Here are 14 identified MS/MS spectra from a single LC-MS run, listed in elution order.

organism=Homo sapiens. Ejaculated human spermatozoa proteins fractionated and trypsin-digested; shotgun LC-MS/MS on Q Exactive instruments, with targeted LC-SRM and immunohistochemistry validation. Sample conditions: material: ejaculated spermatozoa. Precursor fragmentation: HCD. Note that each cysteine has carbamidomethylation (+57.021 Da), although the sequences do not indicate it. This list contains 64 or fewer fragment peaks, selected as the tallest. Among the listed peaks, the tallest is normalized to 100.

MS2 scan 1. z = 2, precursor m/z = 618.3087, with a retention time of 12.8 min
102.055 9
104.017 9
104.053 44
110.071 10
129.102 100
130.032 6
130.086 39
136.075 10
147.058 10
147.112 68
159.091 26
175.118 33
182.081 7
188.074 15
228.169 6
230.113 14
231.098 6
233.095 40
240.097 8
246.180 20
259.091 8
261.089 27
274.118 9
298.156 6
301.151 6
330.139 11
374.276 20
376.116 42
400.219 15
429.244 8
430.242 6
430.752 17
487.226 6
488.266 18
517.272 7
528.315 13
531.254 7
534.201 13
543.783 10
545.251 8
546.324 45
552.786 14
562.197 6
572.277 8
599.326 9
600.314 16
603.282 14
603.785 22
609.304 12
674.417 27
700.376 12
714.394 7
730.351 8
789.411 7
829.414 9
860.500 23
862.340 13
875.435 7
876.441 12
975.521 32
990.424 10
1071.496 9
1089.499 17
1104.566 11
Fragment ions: {"E immonium": 102.055, "M immonium": 104.053, "y1-H2O": 129.102, "y1-NH3": 130.086, "y1": 147.112, "W immonium": 159.091, "y2-H2O": 228.169, "a2": 233.095, "y2": 246.180, "b2": 261.089, "int(KGD)": 301.151, "y3": 374.276, "b3": 376.116, "int(GDKV)": 400.219, "int(KGDK)": 429.244, "y7++": 430.752, "int(DWKG)": 487.226, "y8++": 488.266, "y5-H2O": 528.315, "a4": 534.201, "y9-H2O++": 543.783, "b9++": 545.251, "y5": 546.324, "y9++": 552.786, "b4": 562.197, "precursor-H2O++": 609.304, "y6": 674.417, "y7": 860.500, "b7": 862.340, "y8": 975.521, "b8": 990.424, "b9-H2O": 1071.496, "b9": 1089.499, "y9": 1104.566}
Peptide candidates:
1. MEDWKGDKVK (0.99)
Mods: none; Molecular formula: C54H86N14O17S; Cleavages seen: 8 of 9; Taxon: Homo sapiens

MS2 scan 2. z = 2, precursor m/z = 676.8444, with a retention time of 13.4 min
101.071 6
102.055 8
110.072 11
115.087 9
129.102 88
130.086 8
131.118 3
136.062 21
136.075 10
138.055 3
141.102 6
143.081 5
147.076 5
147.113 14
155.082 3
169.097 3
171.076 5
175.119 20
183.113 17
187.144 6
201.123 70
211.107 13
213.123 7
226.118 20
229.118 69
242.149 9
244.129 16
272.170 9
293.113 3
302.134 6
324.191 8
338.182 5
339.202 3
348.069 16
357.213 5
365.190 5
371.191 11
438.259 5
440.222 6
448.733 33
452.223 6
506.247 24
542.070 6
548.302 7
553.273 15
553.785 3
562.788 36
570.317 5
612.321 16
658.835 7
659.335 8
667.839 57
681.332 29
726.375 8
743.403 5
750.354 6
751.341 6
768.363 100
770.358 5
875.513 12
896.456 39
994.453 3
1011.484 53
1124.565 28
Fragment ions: {"Q immonium": 101.071, "a1": 102.055, "Y immonium": 136.075, "y1": 175.119, "a2": 201.123, "b2-H2O": 211.107, "b2": 229.118, "int(DK)": 244.129, "b3-H2O": 324.191, "y2": 338.182, "int(LDK)": 357.213, "y7-NH3++": 440.222, "y7++": 448.733, "y3": 452.223, "y8++": 506.247, "y4": 553.273, "y9-H2O++": 553.785, "y9++": 562.788, "y10++": 612.321, "precursor-H2O++": 667.839, "y5": 681.332, "y6-H2O": 750.354, "y6-NH3": 751.341, "y6": 768.363, "y7": 896.456, "y8-NH3": 994.453, "y8": 1011.484, "y9": 1124.565}
Peptide candidates:
1. EVLDKSQTNYR (0.99)
Mods: none; Molecular formula: C57H93N17O21; Cleavages seen: 10 of 10; Taxon: Homo sapiens

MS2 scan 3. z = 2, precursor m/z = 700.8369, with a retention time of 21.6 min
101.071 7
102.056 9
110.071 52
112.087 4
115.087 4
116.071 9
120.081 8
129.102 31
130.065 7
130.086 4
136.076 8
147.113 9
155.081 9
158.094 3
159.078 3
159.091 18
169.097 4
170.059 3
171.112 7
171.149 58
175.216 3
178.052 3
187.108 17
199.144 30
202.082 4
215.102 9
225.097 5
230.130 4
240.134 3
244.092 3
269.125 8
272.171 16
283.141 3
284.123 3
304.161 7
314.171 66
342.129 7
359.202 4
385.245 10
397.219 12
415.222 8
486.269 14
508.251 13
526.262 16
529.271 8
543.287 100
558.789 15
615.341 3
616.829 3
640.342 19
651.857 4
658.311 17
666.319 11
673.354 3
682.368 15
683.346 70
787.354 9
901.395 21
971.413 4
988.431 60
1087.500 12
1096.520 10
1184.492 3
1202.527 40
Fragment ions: {"E immonium": 102.056, "R-NH3 immonium": 112.087, "y1-NH3": 158.094, "int(VS-H2O)": 169.097, "a2": 171.149, "int(VS)": 187.108, "b2": 199.144, "int(SN)": 202.082, "int(VD)": 215.102, "int(NE)": 244.092, "y2": 272.171, "b3": 314.171, "int(EDP)": 342.129, "y3": 359.202, "y5-NH3": 526.262, "y5": 543.287, "y6": 658.311, "y7": 787.354, "y8": 901.395, "y9-NH3": 971.413, "y9": 988.431, "y10": 1087.500, "y11": 1202.527}
Peptide candidates:
1. VVDVSNEDPSSPR (0.99)
Mods: none; Molecular formula: C57H93N17O24; Cleavages seen: 9 of 12

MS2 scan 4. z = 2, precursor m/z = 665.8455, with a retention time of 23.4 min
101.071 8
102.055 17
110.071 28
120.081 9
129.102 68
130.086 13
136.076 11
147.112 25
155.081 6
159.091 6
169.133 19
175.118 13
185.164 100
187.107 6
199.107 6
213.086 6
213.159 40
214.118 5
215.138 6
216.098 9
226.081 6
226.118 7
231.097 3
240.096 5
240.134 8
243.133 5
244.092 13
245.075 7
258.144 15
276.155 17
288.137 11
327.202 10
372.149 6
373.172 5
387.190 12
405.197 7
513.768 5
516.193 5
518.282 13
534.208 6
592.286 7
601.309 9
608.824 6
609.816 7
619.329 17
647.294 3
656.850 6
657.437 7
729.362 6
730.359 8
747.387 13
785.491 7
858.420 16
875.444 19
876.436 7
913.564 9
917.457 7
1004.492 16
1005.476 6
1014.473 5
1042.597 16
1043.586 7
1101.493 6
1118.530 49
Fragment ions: {"Q immonium": 101.071, "E immonium": 102.055, "y1-H2O": 129.102, "y1-NH3": 130.086, "y1": 147.112, "a2": 185.164, "b2": 213.159, "int(VN)": 214.118, "int(TL)": 215.138, "int(NQ[+0.9840]-CO)": 216.098, "int(LE)": 243.133, "int(NQ[+0.9840])": 244.092, "y2-H2O": 258.144, "y2": 276.155, "b3": 327.202, "int(NQ[+0.9840]Q)": 372.149, "y3-H2O": 387.190, "y3": 405.197, "y4": 518.282, "y5": 619.329, "y6-NH3": 730.359, "y6": 747.387, "y7-NH3": 858.420, "y7": 875.444, "y8": 1004.492, "y9": 1118.530}
Peptide candidates:
1. LVNQ[+0.9840]QQTLEEK (0.95)
Mods: deamidation on Q4; Molecular formula: C56H95N15O22; Cleavages seen: 9 of 10; Taxon: Homo sapiens

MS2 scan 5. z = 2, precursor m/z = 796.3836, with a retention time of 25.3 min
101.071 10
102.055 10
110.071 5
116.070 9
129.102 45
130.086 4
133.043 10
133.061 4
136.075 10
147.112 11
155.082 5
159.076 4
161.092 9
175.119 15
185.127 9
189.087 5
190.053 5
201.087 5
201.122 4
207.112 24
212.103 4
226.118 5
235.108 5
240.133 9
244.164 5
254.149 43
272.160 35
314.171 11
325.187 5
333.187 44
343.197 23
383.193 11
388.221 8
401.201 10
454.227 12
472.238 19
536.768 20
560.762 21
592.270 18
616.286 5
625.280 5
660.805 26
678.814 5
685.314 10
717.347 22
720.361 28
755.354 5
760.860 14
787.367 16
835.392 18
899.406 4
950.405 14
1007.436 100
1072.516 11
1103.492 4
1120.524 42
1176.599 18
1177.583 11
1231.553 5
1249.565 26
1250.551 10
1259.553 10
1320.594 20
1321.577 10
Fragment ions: {"E immonium": 102.055, "b2": 159.076, "y1": 175.119, "int(LA)": 185.127, "int(AE)": 201.087, "int(SL)": 201.122, "a3": 244.164, "b3-H2O": 254.149, "b3": 272.160, "int(LAE)": 314.171, "b4-H2O": 325.187, "y3": 333.187, "b4": 343.197, "int(SLAE)": 401.201, "b5-H2O": 454.227, "b5": 472.238, "y11++": 560.762, "y6": 592.270, "y12-H2O++": 616.286, "y12++": 625.280, "y13++": 660.805, "y14++": 717.347, "y7": 720.361, "y15++": 760.860, "precursor-H2O++": 787.367, "y8": 835.392, "y9": 950.405, "y10": 1007.436, "y11-NH3": 1103.492, "y11": 1120.524, "y12-H2O": 1231.553, "y12": 1249.565, "b13": 1259.553, "y13": 1320.594}
Peptide candidates:
1. ASLAELGDDKSGDASR (0.99)
Mods: none; Molecular formula: C63H106N20O28; Cleavages seen: 12 of 15; Taxon: Homo sapiens

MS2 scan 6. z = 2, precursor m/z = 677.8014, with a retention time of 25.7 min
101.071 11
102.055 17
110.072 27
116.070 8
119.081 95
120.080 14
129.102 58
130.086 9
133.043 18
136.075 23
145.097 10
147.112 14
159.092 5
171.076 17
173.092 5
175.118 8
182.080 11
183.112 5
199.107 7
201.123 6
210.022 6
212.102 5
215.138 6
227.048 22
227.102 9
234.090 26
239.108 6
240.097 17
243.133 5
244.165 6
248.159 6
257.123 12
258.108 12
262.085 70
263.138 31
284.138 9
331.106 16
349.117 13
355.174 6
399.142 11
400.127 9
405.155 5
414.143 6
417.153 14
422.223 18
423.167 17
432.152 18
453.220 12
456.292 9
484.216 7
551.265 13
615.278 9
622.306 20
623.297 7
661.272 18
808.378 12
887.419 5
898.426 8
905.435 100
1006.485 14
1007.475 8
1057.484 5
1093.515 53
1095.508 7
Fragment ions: {"E immonium": 102.055, "y1-H2O": 129.102, "y1-NH3": 130.086, "C(cam) immonium": 133.043, "y1": 147.112, "W immonium": 159.092, "int(TP)": 199.107, "a2": 234.090, "y2": 248.159, "b2": 262.085, "int(PW)": 284.138, "b3-H2O": 331.106, "b3": 349.117, "int(PWA)": 355.174, "y4": 422.223, "b4-H2O": 432.152, "y8++": 453.220, "int(PWAE)": 484.216, "y5": 551.265, "y6": 622.306, "y7": 808.378, "y8-H2O": 887.419, "y8": 905.435, "y9": 1006.485, "y10": 1093.515}
Peptide candidates:
1. TCSTPWAESSTK (0.99)
Mods: only the fixed ones; Molecular formula: C56H87N15O22S; Cleavages seen: 9 of 11; Taxon: Homo sapiens

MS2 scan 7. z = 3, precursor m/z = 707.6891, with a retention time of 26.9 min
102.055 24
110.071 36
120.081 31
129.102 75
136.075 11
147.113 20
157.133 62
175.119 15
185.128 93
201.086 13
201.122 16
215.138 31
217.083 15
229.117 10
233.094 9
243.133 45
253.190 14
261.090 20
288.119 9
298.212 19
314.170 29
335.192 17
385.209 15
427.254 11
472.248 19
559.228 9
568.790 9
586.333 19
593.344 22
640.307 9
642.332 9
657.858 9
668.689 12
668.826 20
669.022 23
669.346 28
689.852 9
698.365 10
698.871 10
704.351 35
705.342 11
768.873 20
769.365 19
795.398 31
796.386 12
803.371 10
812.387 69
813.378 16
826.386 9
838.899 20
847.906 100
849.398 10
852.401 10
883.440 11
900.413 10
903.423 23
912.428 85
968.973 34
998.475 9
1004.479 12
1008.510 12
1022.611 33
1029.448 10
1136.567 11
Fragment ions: {"E immonium": 102.055, "H immonium": 110.071, "y1-H2O": 129.102, "y1": 147.113, "a2": 157.133, "b2": 185.128, "int(EA)": 201.086, "int(IE-CO)": 215.138, "int(SE)": 217.083, "int(IE)": 243.133, "int(EAS)": 288.119, "b3": 298.212, "int(AIE)": 314.170, "y3": 335.192, "int(AIEA)": 385.209, "b4": 427.254, "y4": 472.248, "y10++": 568.790, "y12++": 668.826, "y13++": 704.351, "y14++": 768.873, "y7": 795.398, "y15++": 812.387, "y16-H2O++": 838.899, "y16++": 847.906, "y17-H2O++": 903.423, "y17++": 912.428, "y18++": 968.973, "y19++": 1004.479}
Peptide candidates:
1. LAIEASEAAEQGRPPEHTSK (0.99)
Mods: none; Molecular formula: C89H145N27O33; Cleavages seen: 13 of 19; Taxon: Homo sapiens

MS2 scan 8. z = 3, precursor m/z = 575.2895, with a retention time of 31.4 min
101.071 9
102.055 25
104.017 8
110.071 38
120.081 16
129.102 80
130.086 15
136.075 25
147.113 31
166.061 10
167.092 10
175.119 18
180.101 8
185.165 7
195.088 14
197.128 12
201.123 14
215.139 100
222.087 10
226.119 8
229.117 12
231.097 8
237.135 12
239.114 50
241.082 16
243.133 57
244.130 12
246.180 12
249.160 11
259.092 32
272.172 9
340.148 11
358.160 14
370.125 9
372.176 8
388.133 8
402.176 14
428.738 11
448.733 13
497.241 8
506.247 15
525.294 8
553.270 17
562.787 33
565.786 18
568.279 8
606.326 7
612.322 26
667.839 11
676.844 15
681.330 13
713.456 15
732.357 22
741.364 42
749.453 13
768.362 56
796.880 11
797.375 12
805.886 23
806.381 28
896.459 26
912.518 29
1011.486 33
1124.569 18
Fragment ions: {"Q immonium": 101.071, "E immonium": 102.055, "Y immonium": 136.075, "y1": 175.119, "int(EV-CO)": 201.123, "a2": 215.139, "int(EV)": 229.117, "int(EE-CO)": 231.097, "int(EE-H2O)": 241.082, "b2": 243.133, "int(DK)": 244.130, "int(EE)": 259.092, "int(EEV-H2O)": 340.148, "int(EEV)": 358.160, "int(EEE-H2O)": 370.125, "b3": 372.176, "int(EEE)": 388.133, "y7++": 448.733, "y8-H2O++": 497.241, "y8++": 506.247, "y4": 553.270, "y9++": 562.787, "y10++": 612.322, "y11-H2O++": 667.839, "y11++": 676.844, "y5": 681.330, "y12-H2O++": 732.357, "y12++": 741.364, "y6": 768.362, "y13-H2O++": 796.880, "y13-NH3++": 797.375, "y13++": 805.886, "y13++ M+1": 806.381, "y7": 896.459, "y8": 1011.486, "y9": 1124.569}
Peptide candidates:
1. LEEEVLDKSQTNYR (0.99)
Mods: none; Molecular formula: C73H118N20O28; Cleavages seen: 11 of 13; Taxon: Homo sapiens

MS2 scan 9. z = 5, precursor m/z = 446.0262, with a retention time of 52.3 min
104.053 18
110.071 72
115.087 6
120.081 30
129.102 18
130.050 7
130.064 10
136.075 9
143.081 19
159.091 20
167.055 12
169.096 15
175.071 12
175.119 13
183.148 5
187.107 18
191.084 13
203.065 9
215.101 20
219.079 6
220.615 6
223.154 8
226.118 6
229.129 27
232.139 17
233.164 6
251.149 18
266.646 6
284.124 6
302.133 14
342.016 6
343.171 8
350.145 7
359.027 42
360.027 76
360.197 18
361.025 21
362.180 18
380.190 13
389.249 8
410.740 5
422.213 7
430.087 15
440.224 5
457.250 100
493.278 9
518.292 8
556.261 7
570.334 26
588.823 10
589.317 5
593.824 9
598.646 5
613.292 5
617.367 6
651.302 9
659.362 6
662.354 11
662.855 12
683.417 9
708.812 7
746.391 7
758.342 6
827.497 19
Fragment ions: {"M immonium": 104.053, "H immonium": 110.071, "W immonium": 159.091, "int(DS-CO)": 175.071, "y1": 175.119, "a2": 187.107, "int(SM-CO)": 191.084, "int(DS)": 203.065, "b2": 215.101, "int(SM)": 219.079, "y4-NH3++": 220.615, "int(PQ)": 226.118, "y4++": 229.129, "y2": 232.139, "b3-H2O": 284.124, "b3": 302.133, "y3-NH3": 343.171, "y3": 360.197, "y7++": 410.740, "y4-NH3": 440.224, "y4": 457.250, "y5": 570.334, "y10++": 593.824, "y15+++": 598.646, "y11++": 662.354, "y11++ M+1": 662.855, "y6": 683.417}
Peptide candidates:
1. VDSMANWVHHTQHILPQGR (0.99)
Mods: none; Molecular formula: C97H148N32O27S; Cleavages seen: 12 of 18; Taxon: Homo sapiens
Likely interfering peptide: HLEINPDHPIVETLR, charge 4, m/z 446.49; its peaks: b2 251.149, b3 380.190, y3 389.249, b4 493.278, y4 518.292, y7 827.497

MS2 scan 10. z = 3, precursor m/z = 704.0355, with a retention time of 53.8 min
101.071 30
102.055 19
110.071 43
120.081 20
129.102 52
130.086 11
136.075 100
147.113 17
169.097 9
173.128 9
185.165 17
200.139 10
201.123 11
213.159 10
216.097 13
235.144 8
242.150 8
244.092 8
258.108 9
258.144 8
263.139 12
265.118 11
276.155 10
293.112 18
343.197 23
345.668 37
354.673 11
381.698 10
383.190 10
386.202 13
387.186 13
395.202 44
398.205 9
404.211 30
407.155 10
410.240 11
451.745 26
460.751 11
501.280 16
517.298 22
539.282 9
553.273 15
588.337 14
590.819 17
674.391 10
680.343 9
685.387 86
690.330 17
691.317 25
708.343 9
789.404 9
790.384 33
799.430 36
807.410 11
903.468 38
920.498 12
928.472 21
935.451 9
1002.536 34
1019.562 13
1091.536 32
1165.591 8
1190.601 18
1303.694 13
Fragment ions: {"a1": 101.071, "E immonium": 102.055, "H immonium": 110.071, "y1-H2O": 129.102, "y1-NH3": 130.086, "Y immonium": 136.075, "y1": 147.113, "int(PA)": 169.097, "int(VL-CO)": 185.165, "int(VL)": 213.159, "b2": 216.097, "int(VY-CO)": 235.144, "int(IQ)": 242.150, "int(EN)": 244.092, "int(QE)": 258.108, "y2-H2O": 258.144, "int(VY)": 263.139, "int(YE-CO)": 265.118, "y2": 276.155, "int(YE)": 293.112, "y6++": 343.197, "b6-H2O++": 345.668, "b6++": 354.673, "y3-H2O": 386.202, "y3-NH3": 387.186, "b7-H2O++": 395.202, "y3": 404.211, "int(YEN)": 407.155, "int(PALQ)": 410.240, "b8-H2O++": 451.745, "b8++": 460.751, "b9-H2O++": 501.280, "y4": 517.298, "int(PALQE)": 539.282, "b5-H2O": 553.273, "y5": 588.337, "a6": 680.343, "y6": 685.387, "b6-H2O": 690.330, "b6-NH3": 691.317, "b6": 708.343, "b7-H2O": 789.404, "b7-NH3": 790.384, "y7": 799.430, "b7": 807.410, "b8-NH3": 903.468, "b8": 920.498, "y8": 928.472, "b9-NH3": 1002.536, "b9": 1019.562, "y9": 1091.536, "b10-NH3": 1165.591, "y10": 1190.601, "y11": 1303.694}
Peptide candidates:
1. QSNIQHVLVYENPALQEK (0.99)
Mods: none; Molecular formula: C93H148N26O30; Cleavages seen: 13 of 17; Taxon: Homo sapiens

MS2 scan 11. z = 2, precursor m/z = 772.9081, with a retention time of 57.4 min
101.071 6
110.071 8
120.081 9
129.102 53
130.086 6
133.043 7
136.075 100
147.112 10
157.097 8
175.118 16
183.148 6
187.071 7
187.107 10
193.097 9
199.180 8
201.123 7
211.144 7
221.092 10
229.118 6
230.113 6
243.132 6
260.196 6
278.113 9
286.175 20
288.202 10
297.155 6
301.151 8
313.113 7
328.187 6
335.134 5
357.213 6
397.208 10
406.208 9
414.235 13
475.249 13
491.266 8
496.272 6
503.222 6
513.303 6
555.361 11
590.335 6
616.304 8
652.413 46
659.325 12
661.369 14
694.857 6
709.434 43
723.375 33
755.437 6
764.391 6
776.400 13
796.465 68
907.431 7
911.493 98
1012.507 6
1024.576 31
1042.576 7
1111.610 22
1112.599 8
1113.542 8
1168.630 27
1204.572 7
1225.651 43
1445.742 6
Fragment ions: {"a2": 129.102, "Y immonium": 136.075, "b2": 157.097, "y1": 175.118, "int(GY-CO)": 193.097, "int(SI)": 201.123, "int(GY)": 221.092, "int(ID)": 229.118, "int(GYG)": 278.113, "y2": 288.202, "int(GYGG)": 335.134, "b6-H2O": 503.222, "y5": 555.361, "b7-H2O": 616.304, "y6": 652.413, "y14++": 694.857, "y7": 709.434, "y15++": 723.375, "precursor-NH3++": 764.391, "y8": 796.465, "y9": 911.493, "y10": 1024.576, "y11": 1111.610, "y12": 1168.630, "y13": 1225.651, "y15": 1445.742}
Peptide candidates:
1. VGYGGSIDSGPPGLLR (0.99)
Mods: none; Molecular formula: C68H109N19O22; Cleavages seen: 13 of 15; Taxon: Homo sapiens

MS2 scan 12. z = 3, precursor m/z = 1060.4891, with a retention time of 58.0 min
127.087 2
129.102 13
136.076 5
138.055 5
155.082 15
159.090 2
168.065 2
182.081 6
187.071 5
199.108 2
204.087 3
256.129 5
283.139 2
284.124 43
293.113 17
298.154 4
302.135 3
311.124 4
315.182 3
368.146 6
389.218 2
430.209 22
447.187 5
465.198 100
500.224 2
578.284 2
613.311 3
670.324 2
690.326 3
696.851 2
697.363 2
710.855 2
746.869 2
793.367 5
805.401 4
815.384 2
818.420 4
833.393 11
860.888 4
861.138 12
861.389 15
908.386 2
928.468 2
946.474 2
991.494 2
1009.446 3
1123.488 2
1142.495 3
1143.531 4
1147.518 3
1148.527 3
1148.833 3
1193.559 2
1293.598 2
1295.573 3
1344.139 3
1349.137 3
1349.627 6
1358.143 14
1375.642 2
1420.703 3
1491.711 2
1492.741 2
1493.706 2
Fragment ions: {"int(PG-CO)": 127.087, "Y immonium": 136.076, "int(PG)": 155.082, "W immonium": 159.090, "y1": 182.081, "int(GE)": 187.071, "int(PGE)": 284.124, "y2-H2O": 293.113, "b2-NH3": 298.154, "y2": 311.124, "b2": 315.182, "y3": 368.146, "int(PYK)": 389.218, "b3": 430.209, "y4-H2O": 447.187, "y4": 465.198, "y5": 578.284, "b5": 690.326, "b12++": 710.855, "b6": 818.420, "b7-H2O": 928.468, "b7": 946.474, "b24-H2O++": 1349.137, "b24-NH3++": 1349.627, "b24++": 1358.143, "y25++": 1375.642, "b12": 1420.703}
Peptide candidates:
1. KWDPYKQGFGNVATNTDGKNYCGLPGEY (0.90)
Mods: only the fixed ones; Molecular formula: C142H203N37O45S; Cleavages seen: 11 of 27; Taxon: Homo sapiens

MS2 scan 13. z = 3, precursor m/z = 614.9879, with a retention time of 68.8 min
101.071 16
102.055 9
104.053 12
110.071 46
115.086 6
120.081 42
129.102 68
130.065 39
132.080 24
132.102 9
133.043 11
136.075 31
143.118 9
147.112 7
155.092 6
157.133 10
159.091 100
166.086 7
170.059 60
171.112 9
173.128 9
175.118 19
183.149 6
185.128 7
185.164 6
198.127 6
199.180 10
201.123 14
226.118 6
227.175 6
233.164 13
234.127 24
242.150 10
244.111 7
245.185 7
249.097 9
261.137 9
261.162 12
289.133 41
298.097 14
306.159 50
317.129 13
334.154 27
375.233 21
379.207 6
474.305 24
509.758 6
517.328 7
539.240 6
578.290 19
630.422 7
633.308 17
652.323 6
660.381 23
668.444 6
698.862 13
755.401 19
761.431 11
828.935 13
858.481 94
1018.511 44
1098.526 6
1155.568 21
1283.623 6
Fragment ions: {"Q immonium": 101.071, "H immonium": 110.071, "F immonium": 120.081, "C(cam) immonium": 133.043, "W immonium": 159.091, "int(SL-CO)": 173.128, "y1": 175.118, "int(IL-CO)": 199.180, "int(SL)": 201.123, "int(IL)": 227.175, "int(LQ)": 242.150, "int(HC)": 298.097, "a2": 306.159, "b2": 334.154, "y3": 375.233, "int(LQH)": 379.207, "y4": 474.305, "y8++": 509.758, "int(LQHC)": 539.240, "y9++": 578.290, "y10-H2O++": 633.308, "y5": 660.381, "y11++": 698.862, "y12++": 755.401, "y6": 761.431, "y13++": 828.935, "y7": 858.481, "y8": 1018.511, "y9": 1155.568, "y10": 1283.623}
Peptide candidates:
1. WFILQHCPTWVSLR (0.99)
Mods: only the fixed ones; Molecular formula: C88H127N23O19S; Cleavages seen: 12 of 13; Taxon: Homo sapiens

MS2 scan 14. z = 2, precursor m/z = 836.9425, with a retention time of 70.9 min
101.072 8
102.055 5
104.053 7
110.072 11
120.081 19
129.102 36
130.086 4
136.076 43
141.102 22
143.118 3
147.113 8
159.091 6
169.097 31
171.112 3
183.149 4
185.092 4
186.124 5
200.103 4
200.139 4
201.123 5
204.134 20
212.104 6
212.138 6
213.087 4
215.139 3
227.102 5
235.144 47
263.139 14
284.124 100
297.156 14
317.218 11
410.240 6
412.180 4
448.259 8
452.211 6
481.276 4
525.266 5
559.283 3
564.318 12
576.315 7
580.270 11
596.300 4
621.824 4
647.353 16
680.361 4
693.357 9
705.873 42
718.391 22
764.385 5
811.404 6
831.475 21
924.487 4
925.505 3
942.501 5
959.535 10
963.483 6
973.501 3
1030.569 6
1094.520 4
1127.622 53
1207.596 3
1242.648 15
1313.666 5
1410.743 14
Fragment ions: {"Q immonium": 101.072, "M immonium": 104.053, "y1-H2O": 129.102, "y1-NH3": 130.086, "Y immonium": 136.076, "int(PA-CO)": 141.102, "int(LG-CO)": 143.118, "y1": 147.113, "int(PA)": 169.097, "int(LG)": 171.112, "int(DP-CO)": 185.092, "y2-H2O": 186.124, "int(AQ)": 200.103, "y2": 204.134, "int(DP)": 213.087, "a2": 235.144, "b2": 263.139, "int(PAD)": 284.124, "int(PAQ)": 297.156, "y3": 317.218, "int(PAQL)": 410.240, "int(DPAQ)": 412.180, "y4": 448.259, "int(PADPA)": 452.211, "int(PAQLA)": 481.276, "y11++": 564.318, "y5": 576.315, "int(PADPAQ)": 580.270, "y12++": 621.824, "y6": 647.353, "y14++": 705.873, "y7": 718.391, "y8": 831.475, "y9-NH3": 942.501, "y9": 959.535, "y10": 1030.569, "y11": 1127.622, "y12": 1242.648, "y14": 1410.743}
Peptide candidates:
1. YVPADPAQLAAQMLGK (0.99)
Mods: none; Molecular formula: C75H121N19O22S; Cleavages seen: 13 of 15; Taxon: Homo sapiens